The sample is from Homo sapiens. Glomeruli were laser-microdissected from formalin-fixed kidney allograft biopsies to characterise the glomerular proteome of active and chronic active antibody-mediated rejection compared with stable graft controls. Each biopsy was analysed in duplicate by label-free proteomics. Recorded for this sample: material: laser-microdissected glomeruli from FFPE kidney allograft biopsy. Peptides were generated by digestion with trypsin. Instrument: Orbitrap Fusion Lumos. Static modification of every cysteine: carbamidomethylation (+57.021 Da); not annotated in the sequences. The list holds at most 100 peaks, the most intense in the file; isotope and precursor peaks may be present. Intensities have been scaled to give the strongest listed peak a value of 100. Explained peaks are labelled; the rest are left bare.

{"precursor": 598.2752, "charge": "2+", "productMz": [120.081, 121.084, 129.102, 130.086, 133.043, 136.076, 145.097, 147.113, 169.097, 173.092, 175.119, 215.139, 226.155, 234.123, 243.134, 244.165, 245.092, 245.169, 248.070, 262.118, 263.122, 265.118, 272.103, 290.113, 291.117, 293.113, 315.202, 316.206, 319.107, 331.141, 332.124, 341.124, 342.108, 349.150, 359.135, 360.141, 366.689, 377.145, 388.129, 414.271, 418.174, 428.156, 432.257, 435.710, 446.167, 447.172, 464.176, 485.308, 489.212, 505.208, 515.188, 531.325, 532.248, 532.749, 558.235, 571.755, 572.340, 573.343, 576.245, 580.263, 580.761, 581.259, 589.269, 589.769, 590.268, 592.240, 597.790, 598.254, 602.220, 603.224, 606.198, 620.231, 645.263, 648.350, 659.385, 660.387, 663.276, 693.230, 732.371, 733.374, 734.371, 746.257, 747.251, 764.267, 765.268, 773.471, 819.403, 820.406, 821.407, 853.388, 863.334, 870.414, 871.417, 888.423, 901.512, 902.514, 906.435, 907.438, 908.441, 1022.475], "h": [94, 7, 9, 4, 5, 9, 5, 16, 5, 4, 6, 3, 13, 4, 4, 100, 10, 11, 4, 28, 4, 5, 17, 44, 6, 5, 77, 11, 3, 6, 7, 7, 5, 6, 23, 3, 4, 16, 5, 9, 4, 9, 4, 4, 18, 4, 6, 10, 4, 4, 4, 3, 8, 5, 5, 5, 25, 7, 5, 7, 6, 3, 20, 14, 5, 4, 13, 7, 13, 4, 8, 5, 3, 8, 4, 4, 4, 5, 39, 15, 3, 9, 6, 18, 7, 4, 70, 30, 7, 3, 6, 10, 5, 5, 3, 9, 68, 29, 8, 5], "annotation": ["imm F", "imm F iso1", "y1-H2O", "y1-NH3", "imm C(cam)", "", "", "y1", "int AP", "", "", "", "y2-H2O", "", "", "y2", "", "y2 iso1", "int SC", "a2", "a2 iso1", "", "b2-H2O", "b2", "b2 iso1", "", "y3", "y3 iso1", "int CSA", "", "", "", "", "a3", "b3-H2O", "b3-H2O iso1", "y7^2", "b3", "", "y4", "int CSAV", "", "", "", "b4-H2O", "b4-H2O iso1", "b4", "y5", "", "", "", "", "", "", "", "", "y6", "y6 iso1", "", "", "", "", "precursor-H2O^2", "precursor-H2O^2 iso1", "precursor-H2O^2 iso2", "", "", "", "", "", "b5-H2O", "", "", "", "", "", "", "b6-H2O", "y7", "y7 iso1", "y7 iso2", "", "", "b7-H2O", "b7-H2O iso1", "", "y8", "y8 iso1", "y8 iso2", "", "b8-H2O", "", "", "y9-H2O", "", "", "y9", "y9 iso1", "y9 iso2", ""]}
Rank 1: (fo)-NFSSCSAVAPK
Match probability: 90%
Molecular formula: C50H78N14O18S
Calculated monoisotopic mass: 1194.5339 Da
Error: +1.6 ppm
Share of listed intensity explained: 77%
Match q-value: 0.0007
Precursor neutral mass: 1194.536 Da
Order not fixed by the main ion series: N1-F2